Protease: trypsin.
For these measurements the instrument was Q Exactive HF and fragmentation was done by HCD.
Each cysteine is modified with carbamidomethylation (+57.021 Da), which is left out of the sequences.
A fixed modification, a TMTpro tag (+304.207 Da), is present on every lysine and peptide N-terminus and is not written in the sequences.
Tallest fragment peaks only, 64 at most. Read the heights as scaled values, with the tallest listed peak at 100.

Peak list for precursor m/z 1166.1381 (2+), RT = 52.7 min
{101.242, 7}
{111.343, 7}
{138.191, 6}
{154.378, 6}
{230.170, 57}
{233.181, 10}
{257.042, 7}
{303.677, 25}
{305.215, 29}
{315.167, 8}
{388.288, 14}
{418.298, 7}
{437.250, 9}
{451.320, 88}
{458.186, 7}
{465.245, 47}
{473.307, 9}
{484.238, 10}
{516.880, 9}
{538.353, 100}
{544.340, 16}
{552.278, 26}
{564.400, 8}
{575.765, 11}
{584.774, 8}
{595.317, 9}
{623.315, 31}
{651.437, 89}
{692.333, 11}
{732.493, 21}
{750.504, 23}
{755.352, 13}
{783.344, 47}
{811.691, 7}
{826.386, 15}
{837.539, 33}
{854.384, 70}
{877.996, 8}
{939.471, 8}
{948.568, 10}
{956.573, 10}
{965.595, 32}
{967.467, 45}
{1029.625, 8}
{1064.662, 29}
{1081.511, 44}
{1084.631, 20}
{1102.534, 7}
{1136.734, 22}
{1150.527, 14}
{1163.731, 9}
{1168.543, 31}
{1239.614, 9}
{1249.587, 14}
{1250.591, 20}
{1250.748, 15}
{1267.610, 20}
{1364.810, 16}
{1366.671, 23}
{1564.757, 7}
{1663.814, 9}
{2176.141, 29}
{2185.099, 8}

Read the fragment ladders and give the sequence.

The 2+ precursor ion, m/z 1166.1381, has neutral mass 2330.262 Da.

y ions in order from the C-terminus, measured from water plus a proton (19.018):
y1 451.320: +432.302 = K(+304.21)
y2 538.353: +87.033 = S
y3 651.437: +113.084 = L/I
y4 750.504: +99.067 = V
y5 837.539: +87.035 = S
y6 965.595: +128.056 = Q
y7 1064.662: +99.067 = V
y8 1163.731: +99.069 = V
y10 1364.810: +201.079 = possibly N + S
Going from the last y ion to the whole peptide (MH+): 966.46 = an unresolved gap

b-ion series, N-terminus onward, starting at 1.007 (a proton):
b1 465.245: +464.238 = C(+57.02) with the terminal +304.21
b2 552.278: +87.033 = S
b3 623.315: +71.037 = A
b4 783.344: +160.029 = C(+57.02)
b5 854.384: +71.040 = A
b6 967.467: +113.083 = L/I
b7 1081.511: +114.044 = N
b8 1168.543: +87.032 = S
b9 1267.610: +99.067 = V
b10 1366.671: +99.061 = V

The matching peptide is CSACALNSVVQSVLSK; 2330.258 Da is its calculated mass. The ladders do not distinguish L from I.

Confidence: 99%
Assignments: y(1) +K 451.320; y(2) +S 538.353; y(3) +L 651.437; y(4) +V 750.504; y(5) +S 837.539; y(6) +Q 965.595; y(7) +V 1064.662; y(8) +V 1163.731; y(10) +NS 1364.810; b(1) +C 465.245; b(2) +S 552.278; b(3) +A 623.315; b(4) +C 783.344; b(5) +A 854.384; b(6) +L 967.467; b(7) +N 1081.511; b(8) +S 1168.543; b(9) +V 1267.610; b(10) +V 1366.671; y(4)-H2O 732.493; y(6)-NH3 948.568; b(8)-H2O 1150.527; b(9)-NH3 1250.591; b(13)-NH3 1663.814; a(1) 437.250; a(3) 595.317; a(4) 755.352; a(5) 826.386; a(6) 939.471; a(9) 1239.614; internal LNS 315.167; cleaved tag 305.215